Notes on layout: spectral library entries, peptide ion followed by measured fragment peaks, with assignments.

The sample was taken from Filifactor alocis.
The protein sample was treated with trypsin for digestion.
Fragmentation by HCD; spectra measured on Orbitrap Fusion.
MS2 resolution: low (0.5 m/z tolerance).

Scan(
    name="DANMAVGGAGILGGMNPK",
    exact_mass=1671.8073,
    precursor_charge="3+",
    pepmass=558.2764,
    ms2=[(603.30,999,"y6"),(716.27,700,"y7 or b8"),(604.23,386,"y6 M+1"),(244.14,267,"y2"),(358.54,233),(717.32,228),(185.19,199),(503.11,190,"b5"),(546.31,182,"y5"),(301.05,180,"b3"),(844.30,162,"b10"),(187.13,159,"b2"),(930.30,155),(157.08,144),(1018.48,137),(718.29,133),(719.30,127),(886.48,119,"y9"),(356.24,118),(159.07,109,"a2"),(328.01,99),(243.13,92),(300.05,91),(602.11,90,"b6"),(1071.46,90,"y12"),(405.59,85),(470.15,83),(450.85,81),(441.14,81),(826.43,81),(186.04,79),(341.21,76,"y3-NH3"),(547.29,75,"y5 M+1"),(459.46,73),(371.27,73),(787.27,73,"b9"),(818.40,72),(489.33,71,"y4"),(744.76,71),(1019.47,71),(201.15,70),(620.33,69),(729.48,67),(246.13,67),(827.28,67),(929.40,66),(360.05,63),(617.32,62),(344.04,61),(226.07,61,"y2-H2O"),(471.27,59),(143.04,59),(495.34,59),(272.16,59),(311.00,58),(931.36,58),(845.28,58,"b10 M+1"),(586.26,57),(868.33,57),(330.10,54),(730.35,54),(342.14,53),(1117.64,53),(474.09,53)]
)
Probability: 99%

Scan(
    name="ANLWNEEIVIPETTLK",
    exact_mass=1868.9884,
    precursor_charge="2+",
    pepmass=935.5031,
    ms2=[(688.34,999,"y6"),(900.43,424,"y8"),(186.05,354,"b2"),(689.26,341,"y6 M+1"),(801.34,298,"y7"),(1385.62,259,"y12"),(1142.54,253,"y10"),(299.10,248,"b3"),(1386.55,217,"y12 M+1"),(1013.51,201,"y9"),(1143.52,193,"y10 M+1"),(901.50,185,"y8 M+1"),(802.41,166,"y7 M+1"),(485.23,145,"b4"),(1271.57,142,"y11"),(1014.49,137,"y9 M+1"),(840.33,121,"b7-NH3"),(1272.58,118,"y11 M+1"),(690.40,101),(159.00,94,"imm W"),(542.21,86),(440.20,85),(857.30,80,"b7"),(1053.42,76),(683.53,74),(582.19,73,"b5-NH3"),(486.21,72),(1571.80,70,"y13"),(361.28,67,"y3"),(954.38,66),(1387.61,65),(524.31,65),(996.47,64,"y9-NH3"),(902.46,63),(300.22,62),(1069.43,61,"b9"),(462.17,58,"y4"),(694.37,55),(187.17,55),(525.30,54),(585.25,54),(728.43,52),(640.88,52),(926.80,52),(600.27,52),(712.28,51),(803.33,51),(670.37,50,"y6-H2O"),(1369.68,48),(841.34,48,"b7-NH3 M+1"),(147.08,48,"y1"),(1126.61,47),(1572.79,45,"y13 M+1"),(1010.35,44),(301.14,44),(599.31,43,"b5"),(966.08,42),(576.36,41),(415.60,41),(687.42,41),(711.28,40,"b6-NH3"),(909.27,40),(463.39,40),(1165.43,40,"b10-NH3")]
)
Probability: 99%